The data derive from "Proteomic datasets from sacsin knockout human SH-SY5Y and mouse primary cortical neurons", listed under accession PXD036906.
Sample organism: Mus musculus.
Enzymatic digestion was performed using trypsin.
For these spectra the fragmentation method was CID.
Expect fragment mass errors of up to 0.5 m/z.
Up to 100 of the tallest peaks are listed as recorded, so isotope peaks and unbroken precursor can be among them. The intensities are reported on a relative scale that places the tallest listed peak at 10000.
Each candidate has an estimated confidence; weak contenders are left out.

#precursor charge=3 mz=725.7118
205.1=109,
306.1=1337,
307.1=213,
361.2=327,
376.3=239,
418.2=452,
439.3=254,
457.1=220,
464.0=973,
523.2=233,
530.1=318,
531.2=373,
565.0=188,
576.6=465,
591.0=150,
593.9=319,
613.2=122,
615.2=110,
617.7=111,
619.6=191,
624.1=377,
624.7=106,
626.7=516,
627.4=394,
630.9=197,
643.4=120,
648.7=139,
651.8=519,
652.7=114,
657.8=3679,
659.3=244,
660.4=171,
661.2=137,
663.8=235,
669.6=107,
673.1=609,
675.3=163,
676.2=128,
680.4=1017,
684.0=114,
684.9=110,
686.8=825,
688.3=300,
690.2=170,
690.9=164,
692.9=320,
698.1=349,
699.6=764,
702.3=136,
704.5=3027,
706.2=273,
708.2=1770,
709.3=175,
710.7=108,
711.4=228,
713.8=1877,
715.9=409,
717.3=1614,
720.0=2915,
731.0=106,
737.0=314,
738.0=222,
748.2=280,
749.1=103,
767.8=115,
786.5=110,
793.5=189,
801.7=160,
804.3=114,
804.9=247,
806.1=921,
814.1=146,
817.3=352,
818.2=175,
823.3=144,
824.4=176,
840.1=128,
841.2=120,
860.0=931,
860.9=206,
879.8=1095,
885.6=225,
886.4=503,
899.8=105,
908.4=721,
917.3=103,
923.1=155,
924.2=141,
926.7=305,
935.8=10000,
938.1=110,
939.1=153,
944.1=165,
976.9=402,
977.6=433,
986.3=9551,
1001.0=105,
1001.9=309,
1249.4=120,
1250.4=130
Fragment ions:
y2 306.1
y5 680.4
b6(2+) 464.0
b8(2+) 576.6
b12(2+) 806.1
b14(2+) 935.8
b15(2+) 986.3
Sequence: (+229.16)-SLVLQRPQTWGDC(+57.02)VTW
How sure: 99%
Theoretical neutral mass: 2174.1145 Da | Precursor mass error: -0.4 ppm | Intensity explained: 40% | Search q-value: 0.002 | Measured neutral mass: 2174.114 Da | Specificity: one end was not made by the enzyme | Order taken from the database: S1-R6, P7-Q8, T9-G11, C13-V14